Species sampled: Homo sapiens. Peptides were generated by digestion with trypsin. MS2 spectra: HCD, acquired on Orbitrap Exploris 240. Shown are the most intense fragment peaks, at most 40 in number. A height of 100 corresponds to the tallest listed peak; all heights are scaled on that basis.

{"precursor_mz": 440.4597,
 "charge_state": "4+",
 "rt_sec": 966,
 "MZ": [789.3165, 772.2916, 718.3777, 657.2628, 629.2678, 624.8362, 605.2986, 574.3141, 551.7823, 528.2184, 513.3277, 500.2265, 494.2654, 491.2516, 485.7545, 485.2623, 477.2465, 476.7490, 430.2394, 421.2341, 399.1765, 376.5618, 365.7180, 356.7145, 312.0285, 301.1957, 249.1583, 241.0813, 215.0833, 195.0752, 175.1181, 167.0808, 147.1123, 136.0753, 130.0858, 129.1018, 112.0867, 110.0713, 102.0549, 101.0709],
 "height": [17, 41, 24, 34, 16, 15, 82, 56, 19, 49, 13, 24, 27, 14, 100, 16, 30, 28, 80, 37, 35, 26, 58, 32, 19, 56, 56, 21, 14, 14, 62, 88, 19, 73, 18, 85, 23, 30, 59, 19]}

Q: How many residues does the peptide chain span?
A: Residue count: 14.

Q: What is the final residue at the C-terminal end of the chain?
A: R (arginine).

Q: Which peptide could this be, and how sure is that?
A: [Gln->pyro-Glu]-QMREEDQEEAAKRR
Estimated confidence: 0.99
Could also be: n/a

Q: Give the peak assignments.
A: [(101.07, "immonium Q"), (102.05, "immonium E"), (112.09, "immonium R-NH3"), (175.12, "y(1)"), (215.08, "a(2)"), (301.20, "y(5)++"), (356.71, "y(6)-H2O++"), (365.72, "y(6)++"), (399.18, "b(3)"), (421.23, "y(7)-H2O++"), (430.24, "y(7)++"), (485.26, "y(8)-H2O++"), (485.75, "y(8)-NH3++"), (494.27, "y(8)++"), (500.23, "a(4)"), (513.33, "y(4)-NH3"), (528.22, "b(4)"), (551.78, "y(9)++"), (629.27, "a(5)"), (657.26, "b(5)"), (772.29, "b(6)")]

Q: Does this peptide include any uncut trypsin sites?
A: Number missed: 3, directly after R3, K12 and R13.